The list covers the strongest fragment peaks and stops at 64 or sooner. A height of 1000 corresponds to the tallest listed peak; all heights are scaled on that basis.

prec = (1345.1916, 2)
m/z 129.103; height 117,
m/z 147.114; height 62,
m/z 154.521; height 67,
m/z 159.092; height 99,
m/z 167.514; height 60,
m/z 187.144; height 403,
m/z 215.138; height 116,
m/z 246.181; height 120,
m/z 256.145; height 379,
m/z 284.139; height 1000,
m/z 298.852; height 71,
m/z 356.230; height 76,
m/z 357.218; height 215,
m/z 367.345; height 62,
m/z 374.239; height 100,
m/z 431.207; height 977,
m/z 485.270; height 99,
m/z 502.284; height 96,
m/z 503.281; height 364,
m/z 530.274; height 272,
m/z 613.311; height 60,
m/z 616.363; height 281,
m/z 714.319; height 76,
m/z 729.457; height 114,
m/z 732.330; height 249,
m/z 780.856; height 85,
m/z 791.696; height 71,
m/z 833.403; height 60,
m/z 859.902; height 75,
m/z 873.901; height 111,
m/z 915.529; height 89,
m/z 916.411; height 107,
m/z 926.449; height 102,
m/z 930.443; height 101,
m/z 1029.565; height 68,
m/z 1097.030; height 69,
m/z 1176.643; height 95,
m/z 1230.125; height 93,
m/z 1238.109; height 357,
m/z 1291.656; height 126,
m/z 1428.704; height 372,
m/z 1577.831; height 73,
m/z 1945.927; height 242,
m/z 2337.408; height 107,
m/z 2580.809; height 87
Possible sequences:
  TIPWFVSDTTIHDFNWLIEQVK (secure)
Modifications: none | Formula: C128H185N29O35 | Precursor error: +3.7 ppm | Matched intensity: 80% | Cleavages seen: 13 of 21 | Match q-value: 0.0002 | Organism: Homo sapiens | Measured neutral mass: 2688.369 Da | Order not fixed by the main ion series: T1-I2, P3-V6, S7-I11
Peak assignments: {"129.103": "y1-H2O+", "147.114": "y1+", "159.092": "Imm-W", "187.144": "a2+", "215.138": "b2+", "246.181": "y2+", "256.145": "internal-PW-CO", "284.139": "internal-PW", "356.230": "y3-H2O+", "357.218": "y3-NH3+", "374.239": "y3+", "431.207": "internal-PWF", "485.270": "y4-H2O+", "503.281": "y4+", "530.274": "internal-PWFV", "616.363": "y5+", "729.457": "y6+", "732.330": "internal-PWFVSD", "915.529": "y7+", "1029.565": "y8+", "1176.643": "y9+", "1238.109": "y20++", "1291.656": "y10+", "1428.704": "y11+", "1945.927": "y16+"}

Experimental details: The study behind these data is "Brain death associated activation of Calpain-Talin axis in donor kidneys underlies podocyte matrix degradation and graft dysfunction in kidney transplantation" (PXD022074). Source species: Homo sapiens. Experimental condition: run type: fraction series; material: kidney cortex biopsy, pooled; fraction: gel slice 14. The protease used was trypsin. Spectrometer: Q Exactive HF.